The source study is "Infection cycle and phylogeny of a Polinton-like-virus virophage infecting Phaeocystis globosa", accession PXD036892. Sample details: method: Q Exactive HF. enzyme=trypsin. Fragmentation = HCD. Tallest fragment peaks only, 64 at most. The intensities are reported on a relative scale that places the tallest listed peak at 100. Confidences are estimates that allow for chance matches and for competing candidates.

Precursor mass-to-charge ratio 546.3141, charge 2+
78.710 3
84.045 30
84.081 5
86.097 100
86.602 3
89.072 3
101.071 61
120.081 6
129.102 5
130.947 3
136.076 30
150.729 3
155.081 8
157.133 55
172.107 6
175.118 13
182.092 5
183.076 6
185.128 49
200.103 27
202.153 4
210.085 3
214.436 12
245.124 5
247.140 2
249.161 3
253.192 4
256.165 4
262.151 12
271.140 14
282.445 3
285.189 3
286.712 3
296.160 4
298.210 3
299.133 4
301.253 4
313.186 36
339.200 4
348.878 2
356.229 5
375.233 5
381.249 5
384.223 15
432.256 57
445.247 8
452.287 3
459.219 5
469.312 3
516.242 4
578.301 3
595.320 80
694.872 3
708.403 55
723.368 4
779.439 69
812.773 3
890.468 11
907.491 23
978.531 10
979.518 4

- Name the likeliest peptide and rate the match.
  LAQALYGLSR (prob. 0.99)

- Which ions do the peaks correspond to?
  [(86.097, "immonium L/I"), (595.320, "y5"), (779.439, "y7"), (101.071, "immonium Q"), (432.256, "y4"), (157.133, "a2"), (708.403, "y6"), (185.128, "b2"), (313.186, "b3"), (84.045, "immonium Q-NH3"), (136.076, "immonium Y"), (200.103, "AQ internal"), (907.491, "y8"), (384.223, "b4"), (271.140, "AQA internal"), (175.118, "y1"), (262.151, "y2"), (890.468, "y8-NH3"), (978.531, "y9"), (445.247, "y8-H2O(2+)"), (172.107, "AQ-CO internal"), (356.229, "a4"), (375.233, "y3"), (245.124, "y2-NH3"), (296.160, "b3-NH3"), (285.189, "a3")]